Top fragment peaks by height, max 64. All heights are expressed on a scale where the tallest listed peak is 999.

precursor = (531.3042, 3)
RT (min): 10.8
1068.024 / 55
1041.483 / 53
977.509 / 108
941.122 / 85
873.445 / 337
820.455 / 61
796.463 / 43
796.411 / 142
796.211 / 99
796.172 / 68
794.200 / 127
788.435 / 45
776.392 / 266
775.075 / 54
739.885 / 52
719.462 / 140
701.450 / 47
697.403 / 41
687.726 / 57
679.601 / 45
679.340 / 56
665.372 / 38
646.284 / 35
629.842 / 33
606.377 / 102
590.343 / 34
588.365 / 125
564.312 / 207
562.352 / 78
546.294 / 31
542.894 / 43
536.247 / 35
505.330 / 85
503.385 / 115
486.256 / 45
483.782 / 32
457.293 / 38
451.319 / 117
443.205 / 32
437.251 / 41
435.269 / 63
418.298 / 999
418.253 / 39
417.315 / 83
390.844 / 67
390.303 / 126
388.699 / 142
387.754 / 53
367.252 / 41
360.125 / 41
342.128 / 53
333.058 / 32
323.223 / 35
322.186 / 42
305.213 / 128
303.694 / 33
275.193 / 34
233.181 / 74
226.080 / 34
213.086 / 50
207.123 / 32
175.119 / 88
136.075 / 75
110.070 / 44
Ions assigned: 175.119: y1 +R, 322.186: y2 +F, 435.269: y3 +I, 564.312: y4 +E, 679.340: y5 +D, 776.392: y6 +P, 388.699: y6(2+), 873.445: y7 +P, 505.330: b2 +(tmtpro)-SI, 606.377: b3 +T, 719.462: b4 +L, 588.365: b3-H2O, 701.450: b4-H2O, 342.128: int(PDE), 305.213: cleaved tag
Candidates:
  (tmtpro)-SITLPPDEIFR: 98%
Modifications: a TMTpro tag on the N-terminus
Precursor error: -2.2 ppm
Intensity explained: 33%
Protein: 4'-phosphopantetheine phosphatase (PANK4, Q9NVE7)
Position in protein: 19-29
Protein's organism: Homo sapiens
Order taken from the database: S1-I2

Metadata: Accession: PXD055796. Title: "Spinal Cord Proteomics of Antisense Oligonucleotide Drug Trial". Taxon: Homo sapiens. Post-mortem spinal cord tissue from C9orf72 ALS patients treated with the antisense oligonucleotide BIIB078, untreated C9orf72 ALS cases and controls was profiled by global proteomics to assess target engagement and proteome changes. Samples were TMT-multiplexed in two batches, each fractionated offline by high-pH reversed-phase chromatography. The sample: run type: fraction series; material: spinal cord tissue; extract: high-pH reversed-phase peptide fraction; fraction: 87. The peptides result from digestion with trypsin. Acquired on Orbitrap Astral with HCD.